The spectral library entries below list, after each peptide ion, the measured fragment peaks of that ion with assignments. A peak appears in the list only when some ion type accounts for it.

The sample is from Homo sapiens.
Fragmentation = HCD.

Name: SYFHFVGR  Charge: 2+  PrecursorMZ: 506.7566
110.072 30 H immonium
120.082 44 F immonium
136.076 20 Y immonium
158.093 5 y1-NH3
175.120 21 y1
215.115 7 y2-NH3
223.109 93 a2
232.141 10 y2
251.103 29 b2
257.140 14 internal-FH-CO
285.136 34 internal-FH
308.173 60 y5²⁺
331.210 23 y3
381.707 33 y6²⁺
432.206 7 internal-FHF
448.197 2 internal-YFH
461.250 4 y4-NH3
463.239 8 y7²⁺
478.279 100 y4
535.236 8 b4
598.314 4 y5-NH3
615.339 78 y5
682.295 4 b5
762.407 62 y6
Reliability: very strong

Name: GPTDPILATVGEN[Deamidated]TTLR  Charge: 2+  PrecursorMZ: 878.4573
127.087 24 a2
155.082 18 b2
175.119 25 y1
183.149 41 internal-PI-CO
211.144 37 internal-PI
228.134 13 a3
238.118 8 b3-H2O
256.130 12 b3
258.145 7 internal-TVG
296.123 8 internal-PTD-H2O
314.135 20 internal-PTD
324.227 22 internal-PIL
326.172 7 internal-DPI
343.161 36 a4
353.146 23 b4-H2O
371.156 46 b4
395.264 7 internal-PILA
490.297 53 y4
581.293 18 b6
605.328 21 y5
694.372 14 b7
765.407 8 b8
791.389 68 y7
890.462 36 y8
991.508 76 y9
1044.534 8 y10-H2O
1062.541 100 y10
1175.629 60 y11
1385.769 68 y13
Reliability: very strong

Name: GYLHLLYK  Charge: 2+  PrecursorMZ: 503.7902
110.072 32 H immonium
129.102 45 y1-H2O
130.086 29 y1-NH3
136.076 63 Y immonium
147.113 40 y1
193.097 100 a2
199.180 7 internal-LL-CO
221.092 37 b2
223.155 12 internal-LH-CO
227.175 5 internal-LL
251.150 40 internal-LH
292.165 6 y2-H2O
310.176 39 y2
334.176 4 b3
337.205 29 y5²⁺
364.234 40 internal-LHL
393.747 35 y6²⁺
423.260 24 y3
443.240 10 a4
471.235 19 b4
475.279 10 y7²⁺
477.315 10 internal-LHLL
527.297 13 internal-YLHL
536.344 39 y4
556.324 12 a5
584.320 35 b5
669.406 10 a6
673.402 71 y5
697.403 31 b6
786.486 48 y6
832.469 5 a7
860.464 13 b7
Reliability: very strong